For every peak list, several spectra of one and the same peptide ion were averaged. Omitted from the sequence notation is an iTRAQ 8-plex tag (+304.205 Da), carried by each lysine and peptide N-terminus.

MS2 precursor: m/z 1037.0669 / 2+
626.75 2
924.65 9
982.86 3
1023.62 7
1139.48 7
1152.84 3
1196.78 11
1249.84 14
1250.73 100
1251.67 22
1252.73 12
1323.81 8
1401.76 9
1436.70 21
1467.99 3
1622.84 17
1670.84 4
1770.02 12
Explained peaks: 1250.73 (b8); 1436.70 (b9); 1622.84 (b10); 1251.67 (b8 isotope)
Candidate peptides: {"VQEFDVLDWWK": "90%"}
Monoisotopic mass: 2072.1192 Da | Bonds covered: 3 of 10 | Protein: Zinc finger BED domain-containing protein DAYSLEEPER (HAT, Q9M2N5) | Residues: 605-615 | Stretches of unproven order: V1-D8

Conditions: Origin (species): Arabidopsis thaliana. Fragmentation was carried out by CID. Fragments were measured at unit resolution, so match them within 0.5 m/z.